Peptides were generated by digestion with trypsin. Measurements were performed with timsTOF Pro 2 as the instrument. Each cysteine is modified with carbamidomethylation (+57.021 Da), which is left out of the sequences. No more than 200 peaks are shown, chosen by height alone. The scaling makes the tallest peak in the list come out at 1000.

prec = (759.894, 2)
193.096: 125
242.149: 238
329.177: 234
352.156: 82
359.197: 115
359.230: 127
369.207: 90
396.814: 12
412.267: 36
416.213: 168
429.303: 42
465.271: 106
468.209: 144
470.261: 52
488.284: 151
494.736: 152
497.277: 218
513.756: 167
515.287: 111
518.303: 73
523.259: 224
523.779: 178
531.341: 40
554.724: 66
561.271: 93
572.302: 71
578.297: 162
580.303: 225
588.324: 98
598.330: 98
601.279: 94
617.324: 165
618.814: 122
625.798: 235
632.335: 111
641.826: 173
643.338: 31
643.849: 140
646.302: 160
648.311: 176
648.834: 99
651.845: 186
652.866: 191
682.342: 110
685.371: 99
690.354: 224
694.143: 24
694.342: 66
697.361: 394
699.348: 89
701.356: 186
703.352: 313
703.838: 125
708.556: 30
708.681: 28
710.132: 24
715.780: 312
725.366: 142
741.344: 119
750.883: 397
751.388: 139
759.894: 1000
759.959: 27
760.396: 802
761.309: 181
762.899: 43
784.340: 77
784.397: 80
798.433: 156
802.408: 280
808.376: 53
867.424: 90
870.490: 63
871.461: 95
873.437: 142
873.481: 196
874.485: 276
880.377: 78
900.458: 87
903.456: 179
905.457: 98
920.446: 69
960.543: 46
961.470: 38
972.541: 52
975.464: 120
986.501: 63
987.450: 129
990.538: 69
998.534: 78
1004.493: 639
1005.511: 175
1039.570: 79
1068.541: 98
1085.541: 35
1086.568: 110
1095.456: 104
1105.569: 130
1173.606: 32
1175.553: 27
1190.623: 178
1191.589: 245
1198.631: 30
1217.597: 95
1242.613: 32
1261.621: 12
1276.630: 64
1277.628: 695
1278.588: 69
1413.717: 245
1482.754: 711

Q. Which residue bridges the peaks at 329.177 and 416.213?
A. Gap of 87.036 observed, consistent with residue mass 87.032 for serine (S).

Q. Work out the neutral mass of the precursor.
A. Neutral mass = 2 × (m/z − 1.00728) = 1517.773 Da.

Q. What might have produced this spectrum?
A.
* IQSSVTTRPDISQS 99%

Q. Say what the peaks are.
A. 646.302 [y6+]; 802.408 [y7+]; 903.456 [y8+]; 1004.493 [y9+]; 1190.623 [y11+]; 1277.628 [y12+]; 703.352 [y13++]; 242.149 [b2+]; 329.177 [b3+]; 416.213 [b4+]; 515.287 [b5+]; 873.481 [b8+]; 1085.541 [b10+]; 1198.631 [b11+]; 643.338 [b12++]; 1413.717 [b13+]; 784.397 [y7-H2O+]; 986.501 [y9-H2O+]; 694.342 [y13-H2O++]; 497.277 [b5-H2O+]; 598.330 [b6-H2O+]; 1068.541 [b10-NH3+]; 750.883 [precursor-H2O++]; 759.894 [precursor++]; 751.388 [precursor-H2O++ isotope]; 760.396 [precursor++ isotope]

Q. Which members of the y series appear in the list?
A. y6, y7, y8, y9, y11, y12 and y13.

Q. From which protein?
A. ATP-dependent RNA helicase DeaD (deaD, Q8XA87), residues 210 to 223.

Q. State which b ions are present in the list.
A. b2, b3, b4, b5, b8, b10, b11, b12 and b13.